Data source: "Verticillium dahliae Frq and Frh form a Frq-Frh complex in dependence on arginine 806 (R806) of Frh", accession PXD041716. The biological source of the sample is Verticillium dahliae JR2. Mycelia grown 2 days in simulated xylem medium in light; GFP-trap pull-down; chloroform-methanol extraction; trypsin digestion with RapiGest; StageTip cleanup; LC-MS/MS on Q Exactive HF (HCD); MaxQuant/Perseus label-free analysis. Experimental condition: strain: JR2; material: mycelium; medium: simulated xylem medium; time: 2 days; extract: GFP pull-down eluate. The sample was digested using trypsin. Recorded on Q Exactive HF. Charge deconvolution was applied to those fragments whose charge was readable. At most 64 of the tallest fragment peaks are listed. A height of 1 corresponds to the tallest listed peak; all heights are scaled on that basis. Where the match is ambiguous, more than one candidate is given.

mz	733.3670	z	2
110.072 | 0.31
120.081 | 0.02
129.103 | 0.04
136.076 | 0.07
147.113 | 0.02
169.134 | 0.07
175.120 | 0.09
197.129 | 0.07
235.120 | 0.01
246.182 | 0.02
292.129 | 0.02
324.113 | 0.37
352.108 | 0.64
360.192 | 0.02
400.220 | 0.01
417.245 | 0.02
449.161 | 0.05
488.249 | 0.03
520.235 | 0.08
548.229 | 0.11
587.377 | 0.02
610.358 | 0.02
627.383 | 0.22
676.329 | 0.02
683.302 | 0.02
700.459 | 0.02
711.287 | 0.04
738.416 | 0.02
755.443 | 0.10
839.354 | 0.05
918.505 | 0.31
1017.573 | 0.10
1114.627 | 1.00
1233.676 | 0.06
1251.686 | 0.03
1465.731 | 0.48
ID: C[Pyro-carbamidomethyl]AHPVYQPILER
Assignment confidence: moderate, 75%
Next best: another sequence or form, very low, 25%
Precursor neutral mass: 1464.719 Da
Peaks accounted for:
ion	m/z
imm H	110.072
imm Y	136.076
PV-CO internal	169.134
y1	175.120
PV internal	197.129
HP internal	235.120
YQ internal	292.129
a3	324.113
b3	352.108
PVY internal	360.192
y3-NH3	400.220
y3	417.245
b4	449.161
PVYQ internal	488.249
a5	520.235
b5	548.229
y5-NH3	610.358
y5	627.383
a6	683.302
b6	711.287
y6-NH3	738.416
y6	755.443
b7	839.354
y7	918.505
y8	1017.573
y9	1114.627
y10-H2O	1233.676
y10	1251.686
parent	1465.731